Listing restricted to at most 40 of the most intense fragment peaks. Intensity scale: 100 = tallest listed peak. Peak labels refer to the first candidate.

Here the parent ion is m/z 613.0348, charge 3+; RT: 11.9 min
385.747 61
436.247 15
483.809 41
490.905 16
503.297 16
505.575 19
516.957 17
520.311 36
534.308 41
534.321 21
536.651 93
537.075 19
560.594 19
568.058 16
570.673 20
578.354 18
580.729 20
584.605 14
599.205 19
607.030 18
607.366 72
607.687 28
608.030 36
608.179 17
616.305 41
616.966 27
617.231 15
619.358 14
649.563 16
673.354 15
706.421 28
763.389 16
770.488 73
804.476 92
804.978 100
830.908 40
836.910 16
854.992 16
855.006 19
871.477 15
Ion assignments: 770.488 is y7; 385.747 is y7(2+); 483.809 is y9(2+) +PV; 706.421 is y13(2+); 804.476 is y15(2+) +PV; 536.651 is y15(3+); 855.006 is y16(2+) +T; 871.477 is b8; 436.247 is b8(2+); 534.308 is b10(2+) +PV; 607.030 is parent-18(3+); 607.366 is parent-17(3+); 804.978 is y15(2+) M+1
Likeliest peptide: KTPVSEKTPVPAKRLVS
Est. probability: 0.90
Molecular formula: C82H145N23O24
Calculated mass: 1836.0833 Da
Mass error: -0.4 ppm
Protein: Ladinin-1 (Lad1, P57016)
Taxon: Mus musculus
Precursor neutral mass: 1836.083 Da

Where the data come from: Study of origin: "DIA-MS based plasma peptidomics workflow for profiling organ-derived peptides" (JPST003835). This one is from Mus musculus. Keep in mind that nobody digested this sample with a protease before measuring it. Acquired on timsTOF HT.